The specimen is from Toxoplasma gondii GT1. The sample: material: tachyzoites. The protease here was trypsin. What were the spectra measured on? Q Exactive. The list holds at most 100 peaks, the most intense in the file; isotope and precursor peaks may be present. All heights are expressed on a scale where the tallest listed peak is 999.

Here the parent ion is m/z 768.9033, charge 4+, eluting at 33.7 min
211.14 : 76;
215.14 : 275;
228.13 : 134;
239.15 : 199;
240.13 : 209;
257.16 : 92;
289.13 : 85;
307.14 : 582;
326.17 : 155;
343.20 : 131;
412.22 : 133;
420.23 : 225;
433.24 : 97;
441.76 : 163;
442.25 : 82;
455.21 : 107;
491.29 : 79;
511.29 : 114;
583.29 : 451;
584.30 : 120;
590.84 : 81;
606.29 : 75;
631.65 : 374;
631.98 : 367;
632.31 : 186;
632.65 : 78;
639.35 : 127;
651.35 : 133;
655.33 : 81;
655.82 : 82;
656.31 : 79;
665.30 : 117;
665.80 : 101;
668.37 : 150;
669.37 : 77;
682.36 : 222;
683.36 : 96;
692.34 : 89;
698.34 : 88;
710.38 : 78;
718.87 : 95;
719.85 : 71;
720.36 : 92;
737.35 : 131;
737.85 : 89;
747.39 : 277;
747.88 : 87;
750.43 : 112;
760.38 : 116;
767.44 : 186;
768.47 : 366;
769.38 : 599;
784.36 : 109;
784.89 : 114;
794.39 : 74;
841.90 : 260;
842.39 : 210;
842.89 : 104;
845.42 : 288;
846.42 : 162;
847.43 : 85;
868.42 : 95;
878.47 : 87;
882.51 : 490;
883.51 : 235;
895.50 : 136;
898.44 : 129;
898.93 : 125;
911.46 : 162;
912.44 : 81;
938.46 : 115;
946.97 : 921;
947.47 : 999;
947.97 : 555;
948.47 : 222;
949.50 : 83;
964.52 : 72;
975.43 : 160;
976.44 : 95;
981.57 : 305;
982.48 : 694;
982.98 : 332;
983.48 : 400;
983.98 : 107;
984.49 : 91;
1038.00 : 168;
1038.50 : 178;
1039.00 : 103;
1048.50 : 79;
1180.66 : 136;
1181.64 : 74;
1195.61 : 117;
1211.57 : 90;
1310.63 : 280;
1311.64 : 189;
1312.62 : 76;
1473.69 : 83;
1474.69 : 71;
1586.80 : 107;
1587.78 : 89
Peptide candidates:
1. TIQKPSINVQAPIDEKDNVHYVYIC[Carbamidomethyl]K (very high)
PTMs: carbamidomethylation on C25 | Molecular formula: C137H218N36O42S | Cleavages seen: 17 of 25 | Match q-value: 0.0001 | Protein's organism: Toxoplasma gondii | Precursor neutral mass: 3071.584 Da | Stretches of unproven order: T1-I2, K4-N8, D14-E15, N18-V19, C25-K26
Peak identities: 211.14 internal-PI; 215.14 b2; 228.13 internal-IN; 257.16 internal-QK; 289.13 y2-H2O; 307.14 y2; 326.17 b3-NH3; 343.20 b3; 412.22 internal-PSIN; 420.23 y3; 433.24 b8-NH3 2+; 441.76 b8 2+; 442.25 b8 2+ isotope; 491.29 b9 2+; 511.29 internal-PSINV; 583.29 y4; 584.30 y4 isotope; 590.84 b11 2+; 631.65 y15 3+; 631.98 y15 3+ isotope; 632.31 y15 3+ 2nd isotope; 632.65 y15 3+ 3rd isotope; 639.35 internal-PSINVQ; 655.33 y16 3+; 655.82 y10 2+; 656.31 y10 2+ isotope; 682.36 y5; 683.36 y5 isotope; 698.34 internal-PIDEKD; 719.85 y11 2+; 841.90 y13 2+; 842.39 y13 2+ isotope; 842.89 y13 2+ 2nd isotope; 845.42 y6; 846.42 y6 isotope; 847.43 y6 2nd isotope; 882.51 b8; 883.51 b8 isotope; 898.44 y14 2+; 938.46 y15-NH3 2+; 946.97 y15 2+; 947.47 y15 2+ isotope; 947.97 y15 2+ 2nd isotope; 948.47 y15 2+ 3rd isotope; 981.57 b9; 982.48 y7; 983.48 y7 isotope; 984.49 y7 2nd isotope; 1038.00 y17-NH3 2+; 1038.50 y17-NH3 2+ isotope; 1039.00 y17-NH3 2+ 2nd isotope; 1180.66 b11; 1195.61 y9; 1310.63 y10; 1311.64 y10 isotope